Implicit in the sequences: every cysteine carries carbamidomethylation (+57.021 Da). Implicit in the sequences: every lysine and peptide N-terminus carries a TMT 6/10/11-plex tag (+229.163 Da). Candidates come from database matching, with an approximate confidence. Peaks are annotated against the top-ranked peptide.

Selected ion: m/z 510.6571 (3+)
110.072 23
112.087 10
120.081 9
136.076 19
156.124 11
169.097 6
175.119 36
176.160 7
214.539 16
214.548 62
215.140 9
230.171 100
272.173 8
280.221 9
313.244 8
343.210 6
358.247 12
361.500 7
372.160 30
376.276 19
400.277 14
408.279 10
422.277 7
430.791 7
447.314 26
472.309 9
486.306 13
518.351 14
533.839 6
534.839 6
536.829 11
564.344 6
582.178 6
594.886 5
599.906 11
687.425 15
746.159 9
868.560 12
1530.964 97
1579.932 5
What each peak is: y(1) 175.119, y(3) 343.210, y(6) 868.560, b(2) 400.277, immonium R-NH3 112.087, immonium Y 136.076, cleaved tag 230.171
Best hit: AVYVPAKPAR
Reliability: probable, 90%
Not ruled out: -
Calculated mass: 1528.9495 Da; Error: -0.0 ppm; Matched intensity: 28%; Source protein: SH3 and multiple ankyrin repeat domains protein 2 (SHANK2, Q9UPX8); Species: Homo sapiens; Order not shown by the fragments: A1-V2, Y3-V4, P5-K7, P8-A9

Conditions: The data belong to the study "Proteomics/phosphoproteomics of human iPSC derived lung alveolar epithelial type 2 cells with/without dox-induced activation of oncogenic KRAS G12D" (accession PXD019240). Species sampled: Homo sapiens. Sample details: strain: iPSC line with NKX2-1 GFP and SFTPC tdTomato reporters; material: iPSC-derived alveolar epithelial type 2 cells; genotype: doxycycline-inducible KRAS G12D in AAVS1; extract: whole proteome; tmt mix: doxycycline vs vehicle. Enzyme: trypsin. MS instrument: Q Exactive HF-X. The peak lists were processed by MaxQuant, which moves fragments of known charge to their 1+ m/z.